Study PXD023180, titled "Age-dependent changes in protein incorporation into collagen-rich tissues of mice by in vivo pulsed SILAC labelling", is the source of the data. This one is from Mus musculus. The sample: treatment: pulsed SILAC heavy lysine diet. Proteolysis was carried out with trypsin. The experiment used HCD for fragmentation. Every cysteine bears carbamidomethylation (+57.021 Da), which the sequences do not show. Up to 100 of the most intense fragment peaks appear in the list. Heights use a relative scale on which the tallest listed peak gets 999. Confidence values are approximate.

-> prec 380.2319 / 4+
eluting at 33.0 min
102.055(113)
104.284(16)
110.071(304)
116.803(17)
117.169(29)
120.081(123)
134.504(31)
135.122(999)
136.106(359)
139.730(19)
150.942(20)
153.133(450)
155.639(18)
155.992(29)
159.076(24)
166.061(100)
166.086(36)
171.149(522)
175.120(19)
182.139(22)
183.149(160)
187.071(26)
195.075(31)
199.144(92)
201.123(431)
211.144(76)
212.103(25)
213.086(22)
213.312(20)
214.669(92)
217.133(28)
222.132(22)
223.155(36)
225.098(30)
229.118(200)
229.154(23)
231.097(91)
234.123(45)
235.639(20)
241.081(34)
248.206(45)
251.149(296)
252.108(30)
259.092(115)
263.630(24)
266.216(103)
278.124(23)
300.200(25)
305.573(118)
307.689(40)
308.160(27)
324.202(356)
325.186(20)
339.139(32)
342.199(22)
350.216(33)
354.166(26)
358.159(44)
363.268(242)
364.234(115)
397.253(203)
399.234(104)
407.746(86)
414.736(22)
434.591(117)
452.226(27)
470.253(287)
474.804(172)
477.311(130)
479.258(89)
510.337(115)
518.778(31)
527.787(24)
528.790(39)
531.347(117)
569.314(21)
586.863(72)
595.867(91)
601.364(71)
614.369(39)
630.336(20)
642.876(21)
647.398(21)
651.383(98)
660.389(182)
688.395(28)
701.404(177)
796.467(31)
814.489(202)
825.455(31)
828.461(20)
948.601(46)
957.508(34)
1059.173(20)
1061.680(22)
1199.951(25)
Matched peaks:
- 153.133: y1 +K(+6.02)
- 266.216: y2 +L
- 363.268: y3 +P
- 182.139: y3^2
- 477.311: y4 +N
- 614.369: y5 +H
- 307.689: y5^2
- 701.404: y6 +S
- 814.489: y7 +L
- 407.746: y7^2
- 948.601: y8 +K(+6.02)
- 474.804: y8^2
- 1061.680: y9 +L
- 531.347: y9^2
- 595.867: y10^2 +E
- 660.389: y11^2 +E
- 199.144: b2 +VV
- 135.122: y1-18
- 136.106: y1-17
- 248.206: y2-18
- 342.199: y6-18^2
- 399.234: y7-17^2
- 586.863: y10-18^2
- 651.383: y11-18^2
- 171.149: a2
- 183.149: internal PL-28
- 201.123: internal LS
- 211.144: internal PL
- 212.103: internal NP
- 225.098: internal SH
- 229.118: internal VE
- 231.097: internal EE-28
- 241.081: internal EE-18
- 252.108: internal HN
- 259.092: internal EE
- 325.186: internal NPL
- 339.139: internal SHN
- 358.159: internal VEE
- 452.226: internal LSHN
- 102.055: imm. E
- 110.071: imm. H
Peptide candidates:
#1 VVEELK(+6.02)LSHNPLK(+6.02) [99%]
Mods: a heavy SILAC label on K6 and a heavy SILAC label on K13
Formula: C56[13C]12H116N18O20
Calculated monoisotopic mass: 1516.9016 Da
Intensity explained: 66%
Backbone bonds with an ion: 11 of 12
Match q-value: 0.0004
From protein: Chondroadherin (Chad, O55226)
Residues: 219-231
Species: Mus musculus
Observed mass: 1516.898 Da